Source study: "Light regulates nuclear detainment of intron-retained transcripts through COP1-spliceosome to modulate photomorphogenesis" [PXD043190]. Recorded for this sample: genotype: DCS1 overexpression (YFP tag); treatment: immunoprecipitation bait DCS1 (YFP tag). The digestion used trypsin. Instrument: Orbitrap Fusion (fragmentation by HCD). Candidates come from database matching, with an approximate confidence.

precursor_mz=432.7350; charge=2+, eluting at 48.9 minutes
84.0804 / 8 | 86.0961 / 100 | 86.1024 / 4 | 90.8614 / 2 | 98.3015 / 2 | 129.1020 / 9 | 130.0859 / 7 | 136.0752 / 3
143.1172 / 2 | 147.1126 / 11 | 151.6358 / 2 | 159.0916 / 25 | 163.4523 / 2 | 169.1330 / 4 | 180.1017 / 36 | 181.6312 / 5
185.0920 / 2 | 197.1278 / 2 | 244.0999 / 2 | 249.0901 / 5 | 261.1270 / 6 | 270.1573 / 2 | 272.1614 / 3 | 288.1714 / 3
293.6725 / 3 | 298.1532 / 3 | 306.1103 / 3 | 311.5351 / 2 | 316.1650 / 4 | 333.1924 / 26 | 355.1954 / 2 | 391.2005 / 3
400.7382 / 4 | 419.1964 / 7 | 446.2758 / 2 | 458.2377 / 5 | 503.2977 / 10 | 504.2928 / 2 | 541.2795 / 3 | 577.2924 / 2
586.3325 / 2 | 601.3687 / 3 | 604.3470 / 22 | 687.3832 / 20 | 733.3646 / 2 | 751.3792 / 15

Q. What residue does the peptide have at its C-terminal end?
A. K = lysine.

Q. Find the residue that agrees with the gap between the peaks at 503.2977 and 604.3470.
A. The peaks are 101.0493 apart, matching threonine (T) with residue mass 101.0477.

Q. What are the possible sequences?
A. IM(+15.99)TGLWK [0.99]

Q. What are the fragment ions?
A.
  147.1126 y1
  333.1924 y2
  446.2758 y3
  503.2977 y4
  604.3470 y5
  751.3792 y6
  261.1270 b2
  419.1964 b4
  129.1020 y1-H2O
  130.0859 y1-NH3
  316.1650 y2-NH3
  586.3325 y5-H2O
  293.6725 y5-H2O++
  687.3832 y6-CH4SO
  733.3646 y6-H2O
  197.1278 b2-CH4SO
  355.1954 b4-CH4SO
  391.2005 a4
  400.7382 parent-CH4SO++
  249.0901 internal M(+15.99)T
  272.1614 internal TGL
  306.1103 internal M(+15.99)TG
  458.2377 internal TGLW
  84.0804 Imm-K-NH3
  86.0961 Imm-L/I
  159.0916 Imm-W

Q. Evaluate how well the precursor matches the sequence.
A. The mass error is -2.4 ppm, as the calculated m/z is 432.7360.

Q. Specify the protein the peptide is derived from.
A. Cytochrome b-c1 complex subunit 8-1, mitochondrial (UCRQ-1, Q9SG91), residues 22 to 28; it is shared, with other genes numbering 2.